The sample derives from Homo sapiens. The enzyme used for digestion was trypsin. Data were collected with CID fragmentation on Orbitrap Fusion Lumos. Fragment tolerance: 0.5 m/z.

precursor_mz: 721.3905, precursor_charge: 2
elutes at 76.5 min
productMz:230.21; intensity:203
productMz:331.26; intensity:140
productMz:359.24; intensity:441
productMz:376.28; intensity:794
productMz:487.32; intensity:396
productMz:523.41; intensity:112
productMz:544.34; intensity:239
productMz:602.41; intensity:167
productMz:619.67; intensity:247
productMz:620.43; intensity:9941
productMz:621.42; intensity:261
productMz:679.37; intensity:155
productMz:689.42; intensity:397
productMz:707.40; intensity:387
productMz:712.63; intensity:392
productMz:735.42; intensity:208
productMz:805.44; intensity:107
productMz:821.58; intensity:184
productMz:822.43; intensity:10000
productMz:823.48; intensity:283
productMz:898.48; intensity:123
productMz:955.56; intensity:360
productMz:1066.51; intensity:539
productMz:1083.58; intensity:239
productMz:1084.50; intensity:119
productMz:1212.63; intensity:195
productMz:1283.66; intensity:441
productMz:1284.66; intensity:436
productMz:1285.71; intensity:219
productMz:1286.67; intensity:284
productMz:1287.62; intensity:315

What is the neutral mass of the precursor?
Take the m/z, subtract 1.00728, multiply what remains by 2, and you get 1440.766 Da.

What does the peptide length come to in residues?
Its length is 8 residues.

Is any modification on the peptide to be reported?
Yes, a TMT 6/10/11-plex tag on the N-terminus and a TMT 6/10/11-plex tag on K8.

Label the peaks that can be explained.
ion	m/z
y1	376.28
y2	523.41
y3	620.43
y4	735.42
y5	898.48
y6	955.56
y7	1083.58
b2	487.32
b3	544.34
b4	707.40
b5	822.43
b7	1066.51
y3-18	602.41
b4-18	689.42
b5-17	805.44
a1	331.26
prec-18^2	712.63
y3 M+1	621.42
b5 M+1	823.48
y7 M+1	1084.50

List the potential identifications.
(tmt)-EQGYDPFK(tmt)
ID confidence: very high
Could also be: nothing close

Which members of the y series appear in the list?
y1, y2, y3, y4, y5, y6 and y7.

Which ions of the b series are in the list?
b2, b3, b4, b5 and b7.